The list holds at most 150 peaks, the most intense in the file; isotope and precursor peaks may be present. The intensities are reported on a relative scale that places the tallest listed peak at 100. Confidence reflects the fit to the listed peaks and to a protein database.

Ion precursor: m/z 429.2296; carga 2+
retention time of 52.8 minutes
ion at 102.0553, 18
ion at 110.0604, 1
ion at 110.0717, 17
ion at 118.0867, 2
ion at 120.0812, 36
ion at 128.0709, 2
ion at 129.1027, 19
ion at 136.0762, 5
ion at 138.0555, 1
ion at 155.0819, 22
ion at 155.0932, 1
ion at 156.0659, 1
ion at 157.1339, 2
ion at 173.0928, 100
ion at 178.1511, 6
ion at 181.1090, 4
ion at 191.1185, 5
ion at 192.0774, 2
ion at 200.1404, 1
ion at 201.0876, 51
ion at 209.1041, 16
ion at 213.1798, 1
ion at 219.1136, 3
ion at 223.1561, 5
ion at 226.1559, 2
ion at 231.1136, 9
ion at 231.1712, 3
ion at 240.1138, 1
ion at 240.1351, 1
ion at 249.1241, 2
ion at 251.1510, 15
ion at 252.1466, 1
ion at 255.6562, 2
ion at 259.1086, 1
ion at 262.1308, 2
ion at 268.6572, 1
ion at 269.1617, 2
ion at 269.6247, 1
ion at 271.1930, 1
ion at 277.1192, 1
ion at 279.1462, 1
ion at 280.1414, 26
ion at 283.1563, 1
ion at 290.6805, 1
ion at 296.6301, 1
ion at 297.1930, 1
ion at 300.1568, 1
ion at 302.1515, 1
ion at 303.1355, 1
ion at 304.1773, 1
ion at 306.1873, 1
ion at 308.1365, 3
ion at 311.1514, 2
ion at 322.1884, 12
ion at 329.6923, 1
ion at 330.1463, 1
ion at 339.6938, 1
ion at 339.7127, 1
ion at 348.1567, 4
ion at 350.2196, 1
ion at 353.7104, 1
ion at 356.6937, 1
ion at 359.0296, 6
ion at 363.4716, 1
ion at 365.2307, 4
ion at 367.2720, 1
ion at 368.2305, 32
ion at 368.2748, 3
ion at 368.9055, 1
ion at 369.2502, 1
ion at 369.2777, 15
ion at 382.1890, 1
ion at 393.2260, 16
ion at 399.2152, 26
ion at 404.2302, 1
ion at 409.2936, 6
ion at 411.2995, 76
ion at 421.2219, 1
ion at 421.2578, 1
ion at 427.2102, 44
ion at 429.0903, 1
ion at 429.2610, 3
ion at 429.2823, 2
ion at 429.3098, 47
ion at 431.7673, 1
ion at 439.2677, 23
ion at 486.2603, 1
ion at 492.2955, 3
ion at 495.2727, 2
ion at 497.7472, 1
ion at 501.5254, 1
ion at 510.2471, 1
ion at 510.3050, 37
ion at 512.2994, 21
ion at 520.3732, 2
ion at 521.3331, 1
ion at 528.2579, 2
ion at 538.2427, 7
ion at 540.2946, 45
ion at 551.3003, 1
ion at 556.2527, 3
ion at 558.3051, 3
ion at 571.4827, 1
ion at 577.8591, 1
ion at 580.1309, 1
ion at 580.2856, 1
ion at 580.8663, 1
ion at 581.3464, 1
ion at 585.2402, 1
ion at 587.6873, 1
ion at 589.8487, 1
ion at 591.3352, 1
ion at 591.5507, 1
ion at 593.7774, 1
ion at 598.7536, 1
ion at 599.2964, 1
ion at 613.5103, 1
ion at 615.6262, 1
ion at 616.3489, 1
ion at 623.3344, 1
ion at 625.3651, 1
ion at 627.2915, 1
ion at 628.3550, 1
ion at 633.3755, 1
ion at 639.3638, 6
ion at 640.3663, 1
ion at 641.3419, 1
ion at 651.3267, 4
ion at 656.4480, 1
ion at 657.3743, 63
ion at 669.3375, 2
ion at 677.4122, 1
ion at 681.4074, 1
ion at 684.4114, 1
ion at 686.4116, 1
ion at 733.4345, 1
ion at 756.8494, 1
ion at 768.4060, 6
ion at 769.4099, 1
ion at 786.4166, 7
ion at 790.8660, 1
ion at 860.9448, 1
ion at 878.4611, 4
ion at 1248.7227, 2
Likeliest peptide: AEFAAHLV
Match probability: 99%
Alternatives: n/a
Elemental formula: C40H60N10O11
Backbone bonds with an ion: 7 of 7
Observed mass: 856.445 Da
Residues the ladder does not order: none
Labelled peaks: a2 at 173.0928 | y6 at 657.3743 | b2 at 201.0876 | internal FAAH at 427.2102 | y5 at 510.3050 | immonium F at 120.0812 | y3 at 368.2305 | internal AAH at 280.1414 | y4 at 439.2677 | immonium E at 102.0553 | immonium H at 110.0717 | internal AAHL at 393.2260 | internal AH at 209.1041 | internal HL at 251.1510 | internal AHL at 322.1884 | y7 at 786.4166 | y7-H2O at 768.4060 | internal HL-CO at 223.1561 | internal FA-CO at 191.1185 | internal AH-CO at 181.1090 | b3 at 348.1567 | internal FA at 219.1136 | y2 at 231.1712 | internal EF-CO at 249.1241 | y1 at 118.0867 | y5++ at 255.6562 | b6 at 627.2915 | y4-H2O at 421.2578 | internal EF-H2O at 259.1086 | a6 at 599.2964 | y3-H2O at 350.2196 | internal EF at 277.1192 | b3-H2O at 330.1463 | y7-H2O iso1 at 769.4099

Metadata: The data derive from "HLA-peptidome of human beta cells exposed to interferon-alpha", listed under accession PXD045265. The sample analysed here came from Homo sapiens. Recorded for this sample: strain: ECN90 beta-cell line; material: pancreatic beta cells; treatment: interferon-alpha; fraction: even HPLC fractions pool. The peptides were measured without protease digestion. Analysis was carried out on Q Exactive HF.